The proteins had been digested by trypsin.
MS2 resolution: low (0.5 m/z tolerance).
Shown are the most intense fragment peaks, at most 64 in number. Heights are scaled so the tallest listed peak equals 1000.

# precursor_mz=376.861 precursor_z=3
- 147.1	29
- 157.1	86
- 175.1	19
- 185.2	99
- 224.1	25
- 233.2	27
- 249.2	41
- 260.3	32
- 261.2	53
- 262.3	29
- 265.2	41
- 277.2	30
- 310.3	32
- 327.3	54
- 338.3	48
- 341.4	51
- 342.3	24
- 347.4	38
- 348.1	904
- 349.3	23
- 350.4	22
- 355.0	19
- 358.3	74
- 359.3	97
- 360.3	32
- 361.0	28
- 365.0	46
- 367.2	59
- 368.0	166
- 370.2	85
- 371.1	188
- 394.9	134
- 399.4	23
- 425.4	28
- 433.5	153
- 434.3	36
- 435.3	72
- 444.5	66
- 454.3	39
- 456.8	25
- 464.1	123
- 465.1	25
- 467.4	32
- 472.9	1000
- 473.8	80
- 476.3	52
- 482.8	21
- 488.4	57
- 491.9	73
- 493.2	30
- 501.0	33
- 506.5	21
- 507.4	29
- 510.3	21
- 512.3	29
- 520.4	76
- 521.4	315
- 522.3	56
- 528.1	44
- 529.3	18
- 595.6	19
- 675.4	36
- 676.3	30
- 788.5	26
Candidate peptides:
1. SPGVIFEHDK 99%
Modified residues: none; Precursor neutral mass: 1127.561 Da
Marked peaks:
- 147.1	29 "y1+"
- 157.1	86 "a2+"
- 175.1	19 "n/a"
- 185.2	99 "b2+"
- 224.1	25 "b3-H2O+"
- 233.2	27 "n/a"
- 249.2	41 "n/a"
- 260.3	32 "n/a"
- 261.2	53 "n/a"
- 262.3	29 "n/a"
- 265.2	41 "n/a"
- 277.2	30 "n/a"
- 310.3	32 "n/a"
- 327.3	54 "n/a"
- 338.3	48 "n/a"
- 341.4	51 "n/a"
- 342.3	24 "n/a"
- 347.4	38 "n/a"
- 348.1	904 "y9+++"
- 349.3	23 "n/a"
- 350.4	22 "n/a"
- 355.0	19 "n/a"
- 358.3	74 "n/a"
- 359.3	97 "n/a"
- 360.3	32 "n/a"
- 361.0	28 "n/a"
- 365.0	46 "n/a"
- 367.2	59 "n/a"
- 368.0	166 "n/a"
- 370.2	85 "n/a"
- 371.1	188 "parent-H2O+++"
- 394.9	134 "y6++"
- 399.4	23 "n/a"
- 425.4	28 "n/a"
- 433.5	153 "n/a"
- 434.3	36 "n/a"
- 435.3	72 "n/a"
- 444.5	66 "n/a"
- 454.3	39 "b5+"
- 456.8	25 "n/a"
- 464.1	123 "y8-H2O++ or y8-NH3++"
- 465.1	25 "n/a"
- 467.4	32 "n/a"
- 472.9	1000 "y8++"
- 473.8	80 "n/a"
- 476.3	52 "n/a"
- 482.8	21 "n/a"
- 488.4	57 "n/a"
- 491.9	73 "n/a"
- 493.2	30 "n/a"
- 501.0	33 "n/a"
- 506.5	21 "n/a"
- 507.4	29 "n/a"
- 510.3	21 "y4-H2O+"
- 512.3	29 "n/a"
- 520.4	76 "n/a"
- 521.4	315 "y9++"
- 522.3	56 "n/a"
- 528.1	44 "y4+"
- 529.3	18 "y4+ isotope"
- 595.6	19 "n/a"
- 675.4	36 "y5+"
- 676.3	30 "n/a"
- 788.5	26 "y6+"